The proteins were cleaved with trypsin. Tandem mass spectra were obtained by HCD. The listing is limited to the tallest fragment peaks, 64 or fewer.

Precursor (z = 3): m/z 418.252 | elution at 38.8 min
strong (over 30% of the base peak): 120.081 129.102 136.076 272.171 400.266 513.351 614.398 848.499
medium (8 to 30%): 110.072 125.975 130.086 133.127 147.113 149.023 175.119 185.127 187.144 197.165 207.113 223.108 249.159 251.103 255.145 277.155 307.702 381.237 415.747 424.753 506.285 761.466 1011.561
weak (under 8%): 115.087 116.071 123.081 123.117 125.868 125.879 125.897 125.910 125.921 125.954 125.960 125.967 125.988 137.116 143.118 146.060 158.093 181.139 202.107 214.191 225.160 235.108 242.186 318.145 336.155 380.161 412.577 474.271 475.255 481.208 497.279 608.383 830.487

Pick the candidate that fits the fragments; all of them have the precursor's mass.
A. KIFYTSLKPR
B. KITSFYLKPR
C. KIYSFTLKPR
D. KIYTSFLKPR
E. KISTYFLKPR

Best fit: C

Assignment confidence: 0.99
Peak assignments:
ion	m/z
Imm-F	120.081
Imm-Y	136.076
y1-NH3	158.093
y1	175.119
internal SF-CO	207.113
a2	214.191
internal YS-CO	223.108
b2-NH3	225.160
internal SF	235.108
b2	242.186
internal IY-CO	249.159
internal YS	251.103
y2-NH3	255.145
y2	272.171
internal IY	277.155
y5(2+)	307.702
internal SFT-H2O	318.145
internal SFT	336.155
y6(2+)	381.237
y3	400.266
prec-NH3(3+)	412.577
y7-H2O(2+)	415.747
y7(2+)	424.753
b4-H2O	474.271
b4-NH3	475.255
y8-H2O(2+)	497.279
y8(2+)	506.285
y4	513.351
y5	614.398
y6	761.466
y7-H2O	830.487
y7	848.499
y8	1011.561